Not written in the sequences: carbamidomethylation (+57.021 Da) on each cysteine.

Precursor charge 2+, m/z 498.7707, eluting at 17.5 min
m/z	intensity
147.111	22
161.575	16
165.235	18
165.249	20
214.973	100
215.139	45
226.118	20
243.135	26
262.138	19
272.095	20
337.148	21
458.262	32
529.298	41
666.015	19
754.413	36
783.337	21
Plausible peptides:
- IEPQAPVDK (almost certain)
Monoisotopic mass: 995.5288 Da
Intensity explained: 51%
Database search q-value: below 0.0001
Protein: Glutamine synthetase (glnA1, P9WN39)
Protein positions: 395-403
Order not shown by the fragments: I1-E2, P3-Q4, P6-V7
Peaks accounted for:
147.111	y1
215.139	a2
226.118	int. PQ
243.135	b2
262.138	y2
458.262	y4
529.298	y5
754.413	y7

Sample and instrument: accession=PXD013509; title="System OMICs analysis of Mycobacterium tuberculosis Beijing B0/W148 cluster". Sample organism: Mycobacterium tuberculosis. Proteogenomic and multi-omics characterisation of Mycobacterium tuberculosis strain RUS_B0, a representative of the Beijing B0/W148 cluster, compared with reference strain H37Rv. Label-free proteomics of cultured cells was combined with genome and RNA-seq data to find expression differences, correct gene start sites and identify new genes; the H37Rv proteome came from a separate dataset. Sample details: material: cells; medium: Middlebrook 7H9 with OADC; extract: whole-cell lysate, in-gel trypsin digest. Proteins were cut into peptides with trypsin. The instrument used was Q Exactive.